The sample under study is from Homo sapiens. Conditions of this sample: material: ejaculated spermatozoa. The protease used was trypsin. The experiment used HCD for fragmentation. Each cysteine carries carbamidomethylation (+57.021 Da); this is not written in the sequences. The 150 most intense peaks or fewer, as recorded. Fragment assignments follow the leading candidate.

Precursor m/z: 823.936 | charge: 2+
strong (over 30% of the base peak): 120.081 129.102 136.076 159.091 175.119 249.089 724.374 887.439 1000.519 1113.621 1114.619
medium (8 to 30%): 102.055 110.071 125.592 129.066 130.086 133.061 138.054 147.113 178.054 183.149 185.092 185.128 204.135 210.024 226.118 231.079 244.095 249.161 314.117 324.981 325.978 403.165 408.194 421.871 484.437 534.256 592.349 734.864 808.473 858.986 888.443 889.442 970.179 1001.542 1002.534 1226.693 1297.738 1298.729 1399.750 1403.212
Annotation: y1 +R (175.119), y6 (724.374), y7 +Y (887.439), y8 +L (1000.519), y9 +I (1113.621), y10 +L (1226.693), y11 +A (1297.738), b2 +M[Oxidation]T (249.089), b5 +TAL (534.256), b2-CH4SO (185.092), b2-H2O (231.079), b4-H2O (403.165), int AL (185.128), Imm-F (120.081), Imm-Y (136.076), y7 isotope (888.443), y7 2nd isotope (889.442), y9 isotope (1114.619)
Possible peptides:
  M[Oxidation]TTALILYSAIFMR [near certain, 99%]
Chemical formula: C75H123N17O20S2
Calculated mass: 1645.8572 Da
Protein match: Mitochondrial pyruvate carrier 1-like protein (MPC1L, P0DKB6)
Position in protein: 57-70